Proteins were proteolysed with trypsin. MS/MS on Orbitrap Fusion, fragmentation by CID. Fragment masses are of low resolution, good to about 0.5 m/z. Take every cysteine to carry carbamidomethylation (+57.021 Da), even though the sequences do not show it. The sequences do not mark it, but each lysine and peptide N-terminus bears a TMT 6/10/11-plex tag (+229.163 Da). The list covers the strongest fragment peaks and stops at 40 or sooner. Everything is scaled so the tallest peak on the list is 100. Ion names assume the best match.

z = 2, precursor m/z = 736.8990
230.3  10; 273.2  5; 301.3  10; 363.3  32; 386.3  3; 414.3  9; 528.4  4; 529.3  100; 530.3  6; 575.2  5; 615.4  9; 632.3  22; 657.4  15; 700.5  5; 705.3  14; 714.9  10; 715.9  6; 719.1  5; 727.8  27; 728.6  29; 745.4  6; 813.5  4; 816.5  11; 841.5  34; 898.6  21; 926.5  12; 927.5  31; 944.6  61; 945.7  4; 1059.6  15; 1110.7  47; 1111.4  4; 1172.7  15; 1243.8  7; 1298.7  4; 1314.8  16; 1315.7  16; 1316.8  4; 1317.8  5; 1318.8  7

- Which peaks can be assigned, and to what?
  529.3 = b3 | 944.6 = y9 | 1110.7 = b9 | 841.5 = b6 | 363.3 = y3 | 927.5 = y9-NH3 | 727.8 = p-H2O²⁺ | 632.3 = y6 | 898.6 = b7 | 657.4 = b4 | 1172.7 = y11 | 1059.6 = y10 | 926.5 = y9-H2O | 816.5 = y8 | 301.3 = b1 | 615.4 = y6-NH3 | 414.3 = b2 | 745.4 = y7 | 575.2 = y5 | 700.5 = a5 | 273.2 = a1 | 813.5 = a6 | 945.7 = y9+i | 1298.7 = b11 | 386.3 = a2

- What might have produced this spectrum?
  ALDQALGPDTSR
Chance of being right: 0.99

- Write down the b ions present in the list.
  b1, b2, b3, b4, b6, b7, b9 and b11.

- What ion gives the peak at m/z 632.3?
  It is y6 at m/z 632.3: the last 6 residues (GPDTSR), charge 1+.